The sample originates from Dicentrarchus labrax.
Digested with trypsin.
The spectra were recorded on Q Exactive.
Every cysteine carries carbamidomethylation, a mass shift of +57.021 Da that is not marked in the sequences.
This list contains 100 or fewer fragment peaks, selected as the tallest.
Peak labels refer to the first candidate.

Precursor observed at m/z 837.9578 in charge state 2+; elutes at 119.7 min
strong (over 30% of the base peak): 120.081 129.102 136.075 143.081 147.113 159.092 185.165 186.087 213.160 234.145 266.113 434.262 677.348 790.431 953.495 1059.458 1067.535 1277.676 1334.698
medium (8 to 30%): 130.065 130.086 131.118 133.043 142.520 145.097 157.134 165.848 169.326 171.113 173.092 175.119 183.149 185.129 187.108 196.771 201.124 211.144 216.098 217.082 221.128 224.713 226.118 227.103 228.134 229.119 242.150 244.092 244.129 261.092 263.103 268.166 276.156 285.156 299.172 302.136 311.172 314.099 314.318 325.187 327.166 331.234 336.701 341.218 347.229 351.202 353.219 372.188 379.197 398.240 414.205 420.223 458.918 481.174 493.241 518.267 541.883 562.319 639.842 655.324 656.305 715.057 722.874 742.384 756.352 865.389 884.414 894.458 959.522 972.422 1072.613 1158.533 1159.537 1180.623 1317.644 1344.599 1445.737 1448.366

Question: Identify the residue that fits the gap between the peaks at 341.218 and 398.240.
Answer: Here the gap is 57.022, a match for glycine (G) with its residue mass of 57.021.

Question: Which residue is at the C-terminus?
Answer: K (lysine).

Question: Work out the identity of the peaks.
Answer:
- y(1)-H2O, 129.102
- y(1)-NH3, 130.086
- Imm-Y, 136.075
- y(1), 147.113
- internal PL-CO, 183.149
- a(2), 185.165
- internal QG, 186.087
- internal SL, 201.124
- internal PL, 211.144
- b(2), 213.160
- internal QS, 216.098
- internal LN, 228.134
- internal LD, 229.119
- y(2), 234.145
- internal LQ, 242.150
- internal DQ, 244.092
- internal GPL, 268.166
- internal LQG, 299.172
- internal PLN, 325.187
- b(3), 341.218
- y(3), 347.229
- b(4), 398.240
- y(4), 434.262
- y(5), 562.319
- y(6), 677.348
- y(13)-H2O++, 722.874
- y(7), 790.431
- y(8), 953.495
- y(9), 1067.535
- y(10), 1180.623
- y(11), 1277.676
- y(12), 1334.698
- y(13)-NH3, 1445.737

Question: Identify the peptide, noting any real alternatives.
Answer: {"VLQGPLNYLDQSLSK": 0.99}

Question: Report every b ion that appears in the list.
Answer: b2, b3 and b4.

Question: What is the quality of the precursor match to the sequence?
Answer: Compared with the calculated m/z (837.9567), the error amounts to +1.3 ppm.